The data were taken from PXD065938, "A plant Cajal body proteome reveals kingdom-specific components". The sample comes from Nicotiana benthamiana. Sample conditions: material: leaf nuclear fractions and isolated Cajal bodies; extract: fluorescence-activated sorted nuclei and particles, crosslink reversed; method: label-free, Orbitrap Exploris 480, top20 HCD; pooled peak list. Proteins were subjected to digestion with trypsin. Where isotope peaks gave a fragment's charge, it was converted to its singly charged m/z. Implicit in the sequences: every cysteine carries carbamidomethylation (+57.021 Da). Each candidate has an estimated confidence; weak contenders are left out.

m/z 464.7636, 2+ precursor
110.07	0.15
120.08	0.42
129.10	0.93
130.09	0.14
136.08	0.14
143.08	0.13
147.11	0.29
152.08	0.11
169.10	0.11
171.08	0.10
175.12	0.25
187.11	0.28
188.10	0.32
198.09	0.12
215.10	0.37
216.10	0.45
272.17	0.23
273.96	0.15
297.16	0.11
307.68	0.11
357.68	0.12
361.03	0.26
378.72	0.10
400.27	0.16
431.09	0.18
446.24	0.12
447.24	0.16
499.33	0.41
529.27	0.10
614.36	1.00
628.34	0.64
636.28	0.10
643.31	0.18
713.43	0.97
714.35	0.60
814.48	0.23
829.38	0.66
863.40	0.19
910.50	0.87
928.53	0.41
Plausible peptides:
* NTVDVKPR | secure
Mods: none; Molecular formula: C39H69N13O13; Monoisotopic mass: 927.5138 Da; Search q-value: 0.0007
Peak identities: y5+ (614.36), y6+ (713.43), b2+ (216.10), y4+ (499.33), a2+ (188.10), y1+ (175.12), y7+ (814.48), y2+ (272.17), y3+ (400.27), b2-H2O+ (198.09), y5++ (307.68), b3-H2O+ (297.16)